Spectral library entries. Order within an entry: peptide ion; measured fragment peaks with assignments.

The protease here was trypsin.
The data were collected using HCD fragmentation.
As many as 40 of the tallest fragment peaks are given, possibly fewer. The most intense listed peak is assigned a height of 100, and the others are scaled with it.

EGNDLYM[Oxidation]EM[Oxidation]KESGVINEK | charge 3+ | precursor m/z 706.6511
129.102 (35.9) "y1-H2O"
130.086 (11.5) "y1-NH3"
136.076 (22.7) "Imm-Y"
141.066 (9.8)
147.113 (25.3) "y1"
169.061 (34.3) "b2-H2O"
187.071 (9.8) "b2"
190.053 (15.6)
230.079 (20.6) "int(ND)"
258.145 (16.7) "y2-H2O"
276.158 (16.6) "y2"
277.085 (9.3) "int(M[Oxidation]E)"
283.104 (70.5) "b3-H2O"
287.100 (9.5) "int(GND)"
352.125 (20.6)
355.161 (10.1)
370.136 (10.0)
373.172 (18.2) "y3-NH3"
381.104 (24.0)
390.198 (49.1) "y3"
398.131 (100.0) "b4-H2O"
448.181 (11.4)
466.192 (13.9)
503.283 (29.8) "y4"
511.215 (9.4) "b5-H2O"
575.790 (9.8) "y10 2+"
631.311 (10.4) "y11-H2O 2+"
642.339 (23.6)
659.373 (24.8) "y6"
681.831 (29.4) "y12-CH4SO 2+"
713.832 (25.9) "y12 2+"
731.366 (19.0)
746.406 (40.9) "y7"
748.370 (15.8)
763.364 (49.9) "y13-CH4SO 2+"
795.363 (39.3) "y13 2+"
819.908 (13.2)
875.445 (27.6) "y8"
877.428 (10.5)
1003.540 (14.6) "y9"
Assignment confidence: confident